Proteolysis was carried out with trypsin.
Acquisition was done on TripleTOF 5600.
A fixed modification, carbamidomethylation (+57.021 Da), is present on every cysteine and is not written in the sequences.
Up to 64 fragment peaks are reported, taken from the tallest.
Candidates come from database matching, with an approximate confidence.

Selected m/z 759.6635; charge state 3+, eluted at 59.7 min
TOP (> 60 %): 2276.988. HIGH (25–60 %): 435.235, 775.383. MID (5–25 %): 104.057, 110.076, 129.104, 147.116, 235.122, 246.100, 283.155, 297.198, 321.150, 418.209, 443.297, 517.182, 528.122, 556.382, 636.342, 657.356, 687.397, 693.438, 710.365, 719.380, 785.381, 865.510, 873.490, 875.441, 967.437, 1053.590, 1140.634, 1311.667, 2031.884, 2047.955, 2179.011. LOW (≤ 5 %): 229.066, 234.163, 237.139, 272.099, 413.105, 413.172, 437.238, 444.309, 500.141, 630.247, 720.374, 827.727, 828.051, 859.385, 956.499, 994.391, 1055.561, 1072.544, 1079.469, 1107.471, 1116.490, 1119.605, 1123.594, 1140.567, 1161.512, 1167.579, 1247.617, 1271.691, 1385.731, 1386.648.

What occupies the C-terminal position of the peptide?
Lysine (K)

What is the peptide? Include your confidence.
MNS(ph)DSIYDMSGMTAHLPAKK
P(correct): 0.95

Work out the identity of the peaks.
y1-H2O = 129.104, b2-NH3 = 229.066, y4 = 443.297, b4 = 528.122, y5 = 556.382, b6-H3PO4 = 630.247, y12 2+ = 636.342, y6 = 693.438, y14 2+ = 775.383, y8 = 865.510, y16 2+ = 875.441, y10 = 1053.590, y11-NH3 = 1123.594, y11 = 1140.634, y18 = 2031.884, y19-H3PO4 = 2047.955, p = 2276.988

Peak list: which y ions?
y4, y5, y6, y8, y10, y11, y12, y14, y16 and y18.

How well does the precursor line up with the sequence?
By calculation the m/z is 759.6632, which means an error of +0.4 ppm.